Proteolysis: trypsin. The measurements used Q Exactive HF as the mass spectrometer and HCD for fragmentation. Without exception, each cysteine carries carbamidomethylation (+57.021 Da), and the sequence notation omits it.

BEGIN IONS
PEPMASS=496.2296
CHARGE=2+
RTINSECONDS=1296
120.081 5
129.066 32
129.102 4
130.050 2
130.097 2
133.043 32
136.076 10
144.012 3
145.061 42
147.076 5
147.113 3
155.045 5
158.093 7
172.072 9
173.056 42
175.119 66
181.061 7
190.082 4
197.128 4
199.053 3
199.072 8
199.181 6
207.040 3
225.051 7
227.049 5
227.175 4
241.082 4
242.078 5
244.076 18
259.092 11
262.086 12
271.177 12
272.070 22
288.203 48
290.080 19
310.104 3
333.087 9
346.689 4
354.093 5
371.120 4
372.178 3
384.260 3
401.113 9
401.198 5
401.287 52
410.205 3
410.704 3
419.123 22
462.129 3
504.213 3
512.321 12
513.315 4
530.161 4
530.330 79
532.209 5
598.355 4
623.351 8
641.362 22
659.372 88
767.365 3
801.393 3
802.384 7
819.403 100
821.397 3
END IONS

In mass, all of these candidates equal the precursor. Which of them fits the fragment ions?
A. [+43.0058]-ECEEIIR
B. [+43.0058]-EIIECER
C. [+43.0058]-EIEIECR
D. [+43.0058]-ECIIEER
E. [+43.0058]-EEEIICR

Candidate A. Compare the matched b and y ions: 10 for A, 4 for B, 4 for C, 6 for D and 4 for E.

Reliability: probable, 90%
Fragment ions: {"Imm-C(cam)": 133.043, "a1": 145.061, "y1-17": 158.093, "b1": 173.056, "y1": 175.119, "internal II-28": 199.181, "internal II": 227.175, "internal EE-18": 241.082, "internal EE": 259.092, "internal CE-28": 262.086, "y2-17": 271.177, "internal CE-18": 272.070, "y2": 288.203, "internal CE": 290.080, "b2": 333.087, "internal EEI": 372.178, "y3-17": 384.260, "internal CEE-18": 401.113, "y6-18^2": 401.198, "y3": 401.287, "y6^2": 410.205, "y6^2 isotope": 410.704, "internal CEE": 419.123, "b3": 462.129, "y4-18": 512.321, "y4": 530.330, "internal CEEI": 532.209, "y5-18": 641.362, "y5": 659.372, "y6-18": 801.393, "y6-17": 802.384, "y6": 819.403}